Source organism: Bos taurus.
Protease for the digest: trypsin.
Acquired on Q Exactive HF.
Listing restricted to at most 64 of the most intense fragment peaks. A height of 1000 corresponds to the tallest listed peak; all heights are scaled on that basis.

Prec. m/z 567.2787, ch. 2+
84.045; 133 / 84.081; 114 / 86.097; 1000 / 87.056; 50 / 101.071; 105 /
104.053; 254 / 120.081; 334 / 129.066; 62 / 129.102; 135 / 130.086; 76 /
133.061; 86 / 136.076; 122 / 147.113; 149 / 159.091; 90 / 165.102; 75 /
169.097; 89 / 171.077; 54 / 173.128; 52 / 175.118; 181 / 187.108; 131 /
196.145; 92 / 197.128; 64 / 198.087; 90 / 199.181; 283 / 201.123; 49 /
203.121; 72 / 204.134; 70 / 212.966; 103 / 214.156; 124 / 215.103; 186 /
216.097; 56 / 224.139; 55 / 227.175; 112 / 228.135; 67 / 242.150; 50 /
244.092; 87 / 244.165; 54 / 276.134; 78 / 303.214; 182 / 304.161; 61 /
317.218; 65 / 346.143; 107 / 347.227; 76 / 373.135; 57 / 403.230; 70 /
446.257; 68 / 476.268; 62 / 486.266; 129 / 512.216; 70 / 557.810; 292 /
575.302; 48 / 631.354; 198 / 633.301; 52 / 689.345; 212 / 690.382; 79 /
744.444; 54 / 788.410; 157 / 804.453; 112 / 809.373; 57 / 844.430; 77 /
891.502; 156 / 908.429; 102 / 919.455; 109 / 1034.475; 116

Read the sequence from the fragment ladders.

For precursor m/z 567.2787 and charge 2+: neutral mass 1132.543 Da.

The y ladder begins at 19.018 (water plus a proton) and is read from the C-terminus:
y1 147.113: +128.095 = K
y2 204.134: +57.021 = G
y3 317.218: +113.084 = L/I
y4 446.257: +129.039 = E
y5 575.302: +129.045 = E
y6 689.345: +114.043 = N
y7 788.410: +99.065 = V
y8 919.455: +131.045 = M
y9 1034.475: +115.020 = D
Interval from the last y ion to the full peptide (MH+): 99.08 = V

b ladder (N-terminus first), start = proton (1.007):
b2 215.103: +214.096 = a gap (could be D + V, in either order)
b3 346.143: +131.040 = M

The spectrum is assigned to VDMVNEEIGK, calculated mass 1132.543 Da. The ladders do not distinguish L from I.

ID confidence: near certain
Ions assigned: 84.045 = imm E-H2O; 84.081 = imm K-NH3; 86.097 = imm L/I; 87.056 = imm N; 104.053 = imm M; 129.102 = y1-H2O; 130.086 = y1-NH3; 147.113 = y1; 187.108 = a2; 204.134 = y2; 215.103 = b2; 317.218 = y3; 346.143 = b3; 373.135 = internal NEE; 446.257 = y4; 575.302 = y5; 689.345 = y6; 788.410 = y7; 919.455 = y8; 1034.475 = y9